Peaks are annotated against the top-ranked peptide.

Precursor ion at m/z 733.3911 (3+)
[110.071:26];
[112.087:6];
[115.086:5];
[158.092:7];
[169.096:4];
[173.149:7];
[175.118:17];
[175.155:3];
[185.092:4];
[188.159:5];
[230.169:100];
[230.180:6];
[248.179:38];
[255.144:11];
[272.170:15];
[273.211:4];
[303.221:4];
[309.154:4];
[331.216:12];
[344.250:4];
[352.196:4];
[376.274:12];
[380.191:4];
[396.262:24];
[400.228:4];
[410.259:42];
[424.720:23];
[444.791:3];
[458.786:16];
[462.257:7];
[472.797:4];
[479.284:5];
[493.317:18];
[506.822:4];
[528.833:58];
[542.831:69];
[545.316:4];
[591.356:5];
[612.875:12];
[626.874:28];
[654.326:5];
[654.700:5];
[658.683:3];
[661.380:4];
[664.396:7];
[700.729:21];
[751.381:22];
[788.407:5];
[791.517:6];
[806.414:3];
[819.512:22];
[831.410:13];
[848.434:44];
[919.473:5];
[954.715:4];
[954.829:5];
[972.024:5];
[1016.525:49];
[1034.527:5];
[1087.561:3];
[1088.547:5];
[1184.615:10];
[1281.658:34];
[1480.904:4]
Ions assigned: 230.169: tag ion | 542.831: b6^2 | 1016.525: y10-H3PO4 | 848.434: y8-H3PO4 | 410.259: b3^2 | 1281.658: y13-H3PO4 | 626.874: b8^2 | 424.720: y8-H3PO4^2 | 751.381: y7-H3PO4 | 819.512: b3 | 700.729: prec-H3PO4^3 | 175.118: y1 | 458.786: b4^2 | 272.170: y2 | 331.216: b1 | 255.144: y2-NH3 | 1184.615: y12-H3PO4 | 462.257: b2 | 158.092: y1-NH3 | 112.087: Imm-R-NH3 | 791.517: a3 | 591.356: b7^2 | 654.326: y6-H3PO4 | 919.473: y9-H3PO4 | 309.154: internal-PPN | 169.096: internal-PA | 400.228: y3 | 380.191: internal-APPN | 303.221: a1 | 1087.561: y11-H3PO4
Candidates:
* (+229.16)-TMK(+229.16)PPAPAPPNAS(+79.97)QPR: very high, 99%
Precursor mass error: +1.4 ppm | Intensity explained: 66% | Bond coverage: 10 of 15 | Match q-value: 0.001 | From protein: Cilia- and flagella-associated protein 58 central coiled coil domain-containing protein (CHLRE_13g584400v5, A8HUA7) | Location: 843-858 | Protein's organism: Chlamydomonas reinhardtii | Neutral mass: 2197.151 Da

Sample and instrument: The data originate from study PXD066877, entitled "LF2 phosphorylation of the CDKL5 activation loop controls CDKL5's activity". Sample from Chlamydomonas reinhardtii. The sample: method: TMT 6-plex, Q Exactive Plus. Digestion enzyme: trypsin. How were the ions fragmented? By HCD.